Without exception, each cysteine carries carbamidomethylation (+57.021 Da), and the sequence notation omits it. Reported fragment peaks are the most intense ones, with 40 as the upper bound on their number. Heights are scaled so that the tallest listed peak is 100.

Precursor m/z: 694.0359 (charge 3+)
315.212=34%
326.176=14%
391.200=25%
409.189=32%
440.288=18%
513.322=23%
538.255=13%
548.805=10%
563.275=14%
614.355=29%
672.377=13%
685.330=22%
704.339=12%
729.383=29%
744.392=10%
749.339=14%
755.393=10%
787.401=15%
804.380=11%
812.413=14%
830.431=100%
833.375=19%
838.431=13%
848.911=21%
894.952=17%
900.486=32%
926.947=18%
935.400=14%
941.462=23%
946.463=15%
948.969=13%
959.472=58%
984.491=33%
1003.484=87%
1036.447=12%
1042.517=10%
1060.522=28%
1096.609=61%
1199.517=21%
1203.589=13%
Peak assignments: 672.377: y5 | 787.401: y6 +D | 900.486: y7 +I | 1096.609: y9 +PV | 548.805: y9^2 | 755.393: b7 | 984.491: b9 +TQ | 830.431: y14-18^2 | 838.431: b8-18
Assignment: LAAFHSQTQPVIDYYAKK
Estimated confidence: strong, 90%
Also possible: none found
PTMs: none
Mass error: +3.3 ppm
Explained intensity: 30%
Bond coverage: 5 of 17
Observed mass: 2079.086 Da

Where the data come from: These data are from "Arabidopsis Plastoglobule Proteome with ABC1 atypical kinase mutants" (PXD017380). Derived from Arabidopsis thaliana. Proteins were digested with trypsin. Which instrument? Q Exactive.